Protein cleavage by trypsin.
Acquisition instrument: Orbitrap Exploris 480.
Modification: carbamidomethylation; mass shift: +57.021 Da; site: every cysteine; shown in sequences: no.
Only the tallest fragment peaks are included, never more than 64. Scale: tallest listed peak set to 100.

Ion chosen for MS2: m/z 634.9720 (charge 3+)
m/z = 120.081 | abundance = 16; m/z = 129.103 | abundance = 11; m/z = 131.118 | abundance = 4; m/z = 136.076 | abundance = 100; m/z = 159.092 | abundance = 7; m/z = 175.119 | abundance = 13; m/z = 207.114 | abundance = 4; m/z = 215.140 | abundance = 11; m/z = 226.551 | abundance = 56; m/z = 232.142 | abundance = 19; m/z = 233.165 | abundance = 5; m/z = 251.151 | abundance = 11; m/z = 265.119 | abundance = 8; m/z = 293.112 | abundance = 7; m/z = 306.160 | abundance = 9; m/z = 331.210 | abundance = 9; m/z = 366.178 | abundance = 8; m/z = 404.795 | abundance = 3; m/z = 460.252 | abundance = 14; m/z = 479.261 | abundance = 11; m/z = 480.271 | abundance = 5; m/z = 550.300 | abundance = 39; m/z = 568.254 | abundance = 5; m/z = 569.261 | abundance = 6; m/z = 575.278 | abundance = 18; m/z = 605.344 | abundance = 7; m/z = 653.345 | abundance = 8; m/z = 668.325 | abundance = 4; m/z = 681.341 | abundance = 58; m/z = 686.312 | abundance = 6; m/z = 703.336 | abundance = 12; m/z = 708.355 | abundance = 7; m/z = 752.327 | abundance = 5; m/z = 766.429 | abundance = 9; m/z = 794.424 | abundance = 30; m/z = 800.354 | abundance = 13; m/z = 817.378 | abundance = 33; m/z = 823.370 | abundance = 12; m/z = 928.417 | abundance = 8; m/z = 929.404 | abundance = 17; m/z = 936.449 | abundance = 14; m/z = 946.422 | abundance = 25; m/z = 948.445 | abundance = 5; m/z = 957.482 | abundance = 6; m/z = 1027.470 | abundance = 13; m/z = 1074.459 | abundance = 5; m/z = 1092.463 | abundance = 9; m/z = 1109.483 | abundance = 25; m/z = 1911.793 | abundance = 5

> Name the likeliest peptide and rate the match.
HLDLAMIYENQDEVGR 0.99

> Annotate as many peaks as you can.
136.08: imm Y; 681.34: b6; 550.30: b5; 817.38: y7; 794.42: b7; 946.42: y8; 1109.48: y9; 232.14: y2; 575.28: y5; 929.40: y8-NH3; 460.25: y4; 175.12: y1; 800.35: y7-NH3; 703.34: y6; 479.26: b4; 251.15: b2; 331.21: y3; 1092.46: y9-NH3; 766.43: a7; 928.42: y8-H2O; 366.18: b3; 265.12: internal YE-CO; 653.35: a6; 293.11: internal YE; 686.31: y6-NH3; 957.48: b8

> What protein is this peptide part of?
NADP-dependent oxidoreductase domain-containing protein (FOMPIDRAFT_1022858, S8EC24, Fomitopsis schrenkii), residues 44 to 59.

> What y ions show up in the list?
y1, y2, y3, y4, y5, y6, y7, y8 and y9.